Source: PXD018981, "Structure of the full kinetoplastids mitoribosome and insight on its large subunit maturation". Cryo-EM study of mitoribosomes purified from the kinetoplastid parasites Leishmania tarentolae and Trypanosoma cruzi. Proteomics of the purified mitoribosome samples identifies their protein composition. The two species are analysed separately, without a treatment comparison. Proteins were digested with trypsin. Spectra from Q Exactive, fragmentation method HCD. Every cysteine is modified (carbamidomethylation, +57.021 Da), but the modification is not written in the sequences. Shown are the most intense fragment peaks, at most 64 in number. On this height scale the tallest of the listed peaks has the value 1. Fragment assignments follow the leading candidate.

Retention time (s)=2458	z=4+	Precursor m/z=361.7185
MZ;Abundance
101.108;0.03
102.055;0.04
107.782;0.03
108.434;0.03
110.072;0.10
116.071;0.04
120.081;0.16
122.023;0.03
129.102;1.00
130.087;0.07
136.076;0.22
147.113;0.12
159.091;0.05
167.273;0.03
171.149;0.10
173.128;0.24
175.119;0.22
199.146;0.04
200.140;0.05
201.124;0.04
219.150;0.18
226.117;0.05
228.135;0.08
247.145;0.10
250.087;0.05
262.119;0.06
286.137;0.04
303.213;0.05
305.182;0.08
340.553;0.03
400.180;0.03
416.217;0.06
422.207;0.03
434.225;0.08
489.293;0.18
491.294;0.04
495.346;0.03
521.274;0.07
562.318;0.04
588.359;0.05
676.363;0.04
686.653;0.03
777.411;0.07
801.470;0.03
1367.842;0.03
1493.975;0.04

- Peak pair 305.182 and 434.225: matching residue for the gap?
  It works out to 129.043, which fits glutamate (E) (residue mass 129.043).

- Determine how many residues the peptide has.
  Residues: 13.

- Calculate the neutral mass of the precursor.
  1442.845 Da; that is (m/z − 1.00728) times 4.

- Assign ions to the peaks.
  147.113: y(1)
305.182: y(3)
434.225: y(4)
562.318: y(5)
676.363: y(6)
777.411: y(7)
199.146: b(2)
129.102: y(1)-H2O
130.087: y(1)-NH3
116.071: y(2)-NH3++
416.217: y(4)-H2O
171.149: a(2)
101.108: immonium K
102.055: immonium E

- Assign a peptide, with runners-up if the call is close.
  VVKLNLTNKEGTK (99%)